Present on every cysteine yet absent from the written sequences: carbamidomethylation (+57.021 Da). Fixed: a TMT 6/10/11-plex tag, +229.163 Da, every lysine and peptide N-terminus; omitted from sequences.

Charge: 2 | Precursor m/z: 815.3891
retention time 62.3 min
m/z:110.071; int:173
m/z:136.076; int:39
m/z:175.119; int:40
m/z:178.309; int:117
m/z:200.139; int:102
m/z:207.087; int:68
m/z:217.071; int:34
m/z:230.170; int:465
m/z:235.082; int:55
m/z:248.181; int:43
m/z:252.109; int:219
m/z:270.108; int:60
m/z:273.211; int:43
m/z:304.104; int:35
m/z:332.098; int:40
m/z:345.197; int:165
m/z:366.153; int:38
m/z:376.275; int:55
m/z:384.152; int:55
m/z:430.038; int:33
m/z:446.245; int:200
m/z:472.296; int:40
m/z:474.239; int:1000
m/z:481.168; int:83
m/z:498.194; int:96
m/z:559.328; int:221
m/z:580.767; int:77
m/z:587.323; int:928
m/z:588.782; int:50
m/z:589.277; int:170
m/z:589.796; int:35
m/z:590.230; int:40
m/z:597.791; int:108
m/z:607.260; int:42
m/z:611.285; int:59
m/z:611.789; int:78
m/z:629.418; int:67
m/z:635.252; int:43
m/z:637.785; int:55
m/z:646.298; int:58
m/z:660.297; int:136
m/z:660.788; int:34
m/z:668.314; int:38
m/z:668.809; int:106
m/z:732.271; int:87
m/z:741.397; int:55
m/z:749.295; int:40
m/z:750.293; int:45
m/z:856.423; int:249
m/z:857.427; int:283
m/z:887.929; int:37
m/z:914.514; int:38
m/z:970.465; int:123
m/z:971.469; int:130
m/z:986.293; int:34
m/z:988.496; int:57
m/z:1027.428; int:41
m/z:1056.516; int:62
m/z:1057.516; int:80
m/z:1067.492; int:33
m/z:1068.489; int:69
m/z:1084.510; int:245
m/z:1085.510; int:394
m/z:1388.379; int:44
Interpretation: DEIPGDNNHNLY, almost certain
Molecular formula: C67[13C]4H105N18[15N]O25; Precursor mass error: +0.2 ppm; Share of listed intensity explained: 62%; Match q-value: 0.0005; Source protein: Sucrase-isomaltase, intestinal (Sis, F8VQM5); Location: 254-265; Protein's organism: Mus musculus; Precursor neutral mass: 1628.764 Da; Order taken from the database: P4-G5, L11-Y12
Ions assigned: 474.239 = b2, 587.323 = b3, 230.170 = whole tag, 856.423 = b6, 1084.510 = b8, 559.328 = a3, 252.109 = internal NH, 446.245 = a2, 110.071 = immonium H, 345.197 = b1, 971.469 = b7+i, 970.465 = b7, 498.194 = internal PGDNN, 1057.516 = a8+i, 611.789 = b9^2+i, 1056.516 = a8, 270.108 = internal PGD, 611.285 = b9^2, 384.152 = internal PGDN, 741.397 = b5, 635.252 = internal PGDNNH, 136.076 = immonium Y, 668.314 = b10^2, 366.153 = internal NNH, 1067.492 = b8-NH3

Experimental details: This sample is of Mus musculus origin. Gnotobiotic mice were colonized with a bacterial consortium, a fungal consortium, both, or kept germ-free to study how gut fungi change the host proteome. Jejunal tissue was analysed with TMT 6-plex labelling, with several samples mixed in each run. Sample details: material: jejunal tissue. Cleavage enzyme: trypsin. Fragmentation by HCD; spectra measured on Orbitrap Fusion Lumos.